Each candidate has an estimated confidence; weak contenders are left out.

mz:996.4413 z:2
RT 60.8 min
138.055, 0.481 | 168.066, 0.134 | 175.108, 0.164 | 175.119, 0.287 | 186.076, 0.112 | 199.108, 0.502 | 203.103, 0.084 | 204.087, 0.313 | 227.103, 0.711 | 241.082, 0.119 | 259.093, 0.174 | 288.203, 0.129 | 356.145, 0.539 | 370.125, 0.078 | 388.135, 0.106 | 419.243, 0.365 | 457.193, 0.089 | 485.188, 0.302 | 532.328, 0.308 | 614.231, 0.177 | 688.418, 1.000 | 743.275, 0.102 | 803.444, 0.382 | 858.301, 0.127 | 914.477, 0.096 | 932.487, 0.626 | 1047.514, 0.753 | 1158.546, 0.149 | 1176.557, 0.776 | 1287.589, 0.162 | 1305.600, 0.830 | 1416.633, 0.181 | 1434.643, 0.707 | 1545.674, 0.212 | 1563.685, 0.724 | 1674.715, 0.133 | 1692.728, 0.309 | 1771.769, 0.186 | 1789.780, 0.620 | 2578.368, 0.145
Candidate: TTPEEEEEDEDGVIMIR
Posterior probability: 99%
Calculated monoisotopic mass: 1990.8677 Da
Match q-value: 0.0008
Taxon: Rattus norvegicus
Assigned peaks:
138.055, 0.481 "none" | 168.066, 0.134 "none" | 175.108, 0.164 "a2" | 175.119, 0.287 "y1" | 186.076, 0.112 "none" | 199.108, 0.502 "int TP" | 203.103, 0.084 "b2" | 204.087, 0.313 "none" | 227.103, 0.711 "int PE" | 241.082, 0.119 "int EE-H2O" | 259.093, 0.174 "int EE" | 288.203, 0.129 "y2" | 356.145, 0.539 "int PEE" | 370.125, 0.078 "int EEE-H2O" | 388.135, 0.106 "int EEE" | 419.243, 0.365 "y3" | 457.193, 0.089 "int TPEE" | 485.188, 0.302 "int PEEE" | 532.328, 0.308 "y4" | 614.231, 0.177 "int PEEEE" | 688.418, 1.000 "y6" | 743.275, 0.102 "int PEEEEE" | 803.444, 0.382 "y7" | 858.301, 0.127 "none" | 914.477, 0.096 "y8-H2O" | 932.487, 0.626 "y8" | 1047.514, 0.753 "y9" | 1158.546, 0.149 "y10-H2O" | 1176.557, 0.776 "y10" | 1287.589, 0.162 "y11-H2O" | 1305.600, 0.830 "y11" | 1416.633, 0.181 "y12-H2O" | 1434.643, 0.707 "y12" | 1545.674, 0.212 "y13-H2O" | 1563.685, 0.724 "y13" | 1674.715, 0.133 "y14-H2O" | 1692.728, 0.309 "y14" | 1771.769, 0.186 "y15-H2O" | 1789.780, 0.620 "y15" | 2578.368, 0.145 "none"

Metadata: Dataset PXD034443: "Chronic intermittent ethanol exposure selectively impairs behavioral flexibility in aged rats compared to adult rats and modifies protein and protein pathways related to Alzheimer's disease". Sample origin: Rattus norvegicus. The peptides come from proteins digested with trypsin. The peptides were measured on Q Exactive HF.